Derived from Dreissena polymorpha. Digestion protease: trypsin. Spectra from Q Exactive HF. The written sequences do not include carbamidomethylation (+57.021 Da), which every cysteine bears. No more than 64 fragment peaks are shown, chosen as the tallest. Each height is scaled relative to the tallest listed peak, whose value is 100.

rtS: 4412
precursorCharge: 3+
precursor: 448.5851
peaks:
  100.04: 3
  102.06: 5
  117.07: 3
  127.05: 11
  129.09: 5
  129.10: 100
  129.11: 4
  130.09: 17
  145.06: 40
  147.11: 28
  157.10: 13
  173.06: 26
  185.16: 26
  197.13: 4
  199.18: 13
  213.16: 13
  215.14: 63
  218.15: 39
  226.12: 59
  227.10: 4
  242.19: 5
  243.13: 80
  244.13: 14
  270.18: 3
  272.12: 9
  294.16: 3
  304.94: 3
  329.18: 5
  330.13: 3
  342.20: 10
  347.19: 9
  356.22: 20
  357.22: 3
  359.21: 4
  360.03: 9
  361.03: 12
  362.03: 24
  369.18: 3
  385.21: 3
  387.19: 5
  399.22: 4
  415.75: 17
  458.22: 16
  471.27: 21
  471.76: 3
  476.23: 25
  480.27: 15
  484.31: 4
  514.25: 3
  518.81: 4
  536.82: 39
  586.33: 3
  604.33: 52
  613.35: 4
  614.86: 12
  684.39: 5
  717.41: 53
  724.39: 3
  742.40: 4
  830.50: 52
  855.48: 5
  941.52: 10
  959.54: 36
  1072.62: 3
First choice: N[+0.9840]GVLEIIKEEAK - 0.99
Formula: C59H102N14O21
Monoisotopic mass: 1342.7344 Da
Precursor error: -0.7 ppm
Intensity explained: 83%
Backbone bonds with an ion: 11 of 11
Protein: Arginine kinase (DPMN_045310, A0A9D4I1A3)
Location: 397-408
Protein's organism: Dreissena polymorpha
Order taken from the database: none
Fragment ions:
- 129.10: y1-H2O
- 243.13: internal-LE
- 215.14: internal-LE-CO
- 717.41: y6
- 604.33: y5
- 830.50: y7
- 145.06: a2
- 218.15: y2
- 536.82: y9(2+)
- 959.54: y8
- 147.11: y1
- 173.06: b2
- 185.16: internal-VL-CO
- 476.23: y4
- 471.27: y8-H2O(2+)
- 356.22: internal-LEI
- 415.75: y7(2+)
- 130.09: y1-NH3
- 458.22: y4-H2O
- 480.27: y8(2+)
- 244.13: a3
- 213.16: internal-VL
- 157.10: internal-GV
- 614.86: y11(2+)
- 342.20: internal-VLE
- 941.52: y8-H2O
- 347.19: y3
- 272.12: b3
- 102.06: E immonium
- 329.18: y3-H2O
- 387.19: internal-KEE
- 242.19: internal-IK
- 399.22: internal-GVLE
- 484.31: internal-EIIK
- 359.21: y6(2+)
- 1072.62: y9
- 357.22: a4
- 471.76: y8-NH3(2+)
- 270.18: internal-GVL
- 330.13: internal-EEA
- 369.18: internal-KEE-H2O
- 385.21: b4
- 294.16: y5-NH3(2+)
- 514.25: b5